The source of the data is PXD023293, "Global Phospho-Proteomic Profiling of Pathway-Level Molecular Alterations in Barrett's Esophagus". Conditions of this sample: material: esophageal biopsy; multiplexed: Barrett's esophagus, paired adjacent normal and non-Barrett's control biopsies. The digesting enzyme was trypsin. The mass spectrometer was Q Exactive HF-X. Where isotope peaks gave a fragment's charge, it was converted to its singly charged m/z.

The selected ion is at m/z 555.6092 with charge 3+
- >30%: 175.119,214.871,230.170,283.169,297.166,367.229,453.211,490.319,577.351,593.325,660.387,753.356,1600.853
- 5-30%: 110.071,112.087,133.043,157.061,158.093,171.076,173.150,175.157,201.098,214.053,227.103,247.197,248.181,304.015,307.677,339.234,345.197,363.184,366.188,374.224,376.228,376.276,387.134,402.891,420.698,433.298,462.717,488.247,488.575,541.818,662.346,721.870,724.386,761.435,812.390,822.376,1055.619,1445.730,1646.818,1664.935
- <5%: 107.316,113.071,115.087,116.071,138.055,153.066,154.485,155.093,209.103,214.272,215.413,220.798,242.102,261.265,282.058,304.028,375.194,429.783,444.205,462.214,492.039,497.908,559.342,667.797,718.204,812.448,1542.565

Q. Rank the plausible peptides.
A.
1. [TMT6plex]-HPEC[Carbamidomethyl]STM[Oxidation]SGGK[TMT6plex] 0.99

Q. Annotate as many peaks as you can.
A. H immonium at 110.071 | C(cam) immonium at 133.043 | tag ion at 230.170 | b3++ at 297.166 | a1 at 339.234 | b1 at 367.229 | y1 at 376.276 | PEC[Carbamidomethyl] internal at 387.134 | b5++ at 420.698 | y2 at 433.298 | b6-H2O++ at 462.214 | y3 at 490.319 | y4-H2O at 559.342 | y4 at 577.351 | b3 at 593.325 | y5-CH4SO at 660.387 | y5 at 724.386 | b4 at 753.356 | y6-CH4SO at 761.435 | b5-H2O at 822.376

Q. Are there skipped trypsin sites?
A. None were missed.

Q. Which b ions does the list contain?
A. b1, b3, b4 and b5.